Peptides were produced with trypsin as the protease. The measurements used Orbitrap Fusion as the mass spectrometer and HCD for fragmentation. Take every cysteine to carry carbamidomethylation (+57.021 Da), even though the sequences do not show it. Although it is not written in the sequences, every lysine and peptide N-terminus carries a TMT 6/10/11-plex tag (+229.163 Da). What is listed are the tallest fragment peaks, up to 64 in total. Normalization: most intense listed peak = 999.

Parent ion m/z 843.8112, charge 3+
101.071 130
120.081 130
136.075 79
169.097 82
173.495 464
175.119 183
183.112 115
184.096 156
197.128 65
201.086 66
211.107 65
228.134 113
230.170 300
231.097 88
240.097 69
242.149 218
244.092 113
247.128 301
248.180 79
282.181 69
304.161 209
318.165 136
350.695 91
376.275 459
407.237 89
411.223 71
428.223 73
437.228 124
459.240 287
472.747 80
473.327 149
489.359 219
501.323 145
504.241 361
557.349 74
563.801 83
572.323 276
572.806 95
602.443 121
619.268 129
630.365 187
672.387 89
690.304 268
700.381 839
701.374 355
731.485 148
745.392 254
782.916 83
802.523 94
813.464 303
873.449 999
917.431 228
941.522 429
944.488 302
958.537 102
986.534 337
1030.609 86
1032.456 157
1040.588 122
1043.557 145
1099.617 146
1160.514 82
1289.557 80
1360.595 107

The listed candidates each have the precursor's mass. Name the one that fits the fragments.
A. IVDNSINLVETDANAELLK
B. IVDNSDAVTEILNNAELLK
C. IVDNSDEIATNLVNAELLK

IVDNSDAVTEILNNAELLK, choice B. b and y ions that find a matching peak: 6 for A, 10 for B and 7 for C.

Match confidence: 99%
Explained peaks: 230.170 is whole tag, 376.275 is y1, 489.359 is y2, 557.349 is b3, 602.443 is y3, 731.485 is y4, 802.523 is y5, 873.449 is b6, 944.488 is b7, 1030.609 is y7, 1043.557 is b8
Likely interfering peptide: NDLQLQVQAEQDNLADAEER, 3+, precursor 843.42. Ions: 175.119 is y1, 304.161 is y2, 459.240 is b2, 504.241 is y4, 572.323 is b3, 619.268 is y5, 690.304 is y6, 700.381 is b4, 813.464 is b5, 917.431 is y8, 941.522 is b6, 1032.456 is y9, 1040.588 is b7, 1160.514 is y10, 1289.557 is y11, 1360.595 is y12